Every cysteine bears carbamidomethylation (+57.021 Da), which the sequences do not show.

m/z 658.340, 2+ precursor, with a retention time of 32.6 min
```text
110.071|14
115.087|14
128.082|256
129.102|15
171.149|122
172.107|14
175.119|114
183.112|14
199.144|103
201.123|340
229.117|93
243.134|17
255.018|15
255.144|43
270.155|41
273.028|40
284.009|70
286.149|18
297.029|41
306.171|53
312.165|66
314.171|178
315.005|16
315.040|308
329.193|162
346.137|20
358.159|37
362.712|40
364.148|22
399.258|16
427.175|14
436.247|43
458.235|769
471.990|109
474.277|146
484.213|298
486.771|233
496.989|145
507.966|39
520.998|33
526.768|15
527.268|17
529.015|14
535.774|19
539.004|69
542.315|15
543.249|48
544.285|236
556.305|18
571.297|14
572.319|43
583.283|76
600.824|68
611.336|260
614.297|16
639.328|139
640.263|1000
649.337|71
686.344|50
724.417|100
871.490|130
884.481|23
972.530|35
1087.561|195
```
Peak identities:
  175.119 y1+ +R
  474.277 y4+ +GNK
  611.336 y5+ +H
  306.171 y5++
  724.417 y6+ +I
  362.712 y6++
  871.490 y7+ +F
  436.247 y7++
  972.530 y8+ +T
  486.771 y8++
  1087.561 y9+ +N(deam)
  544.285 y9++
  600.824 y10++ +I
  229.117 b2+ +DI
  535.774 y9-NH3++
  201.123 a2+
  649.337 prec-H2O++
  346.137 internal-N(deam)TF-H2O
  364.148 internal-N(deam)TF
  110.071 immonium H
Hits:
1) DIN(deam)TFIHGNKR	0.99
PTMs: deamidation on N3
Elemental formula: C57H90N18O18
Bond coverage: 8 of 10
Protein's organism: Homo sapiens
Residues whose order the peaks leave open: G8-K10

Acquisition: Organism of origin: Homo sapiens. The protease used was trypsin. Fragmentation | HCD.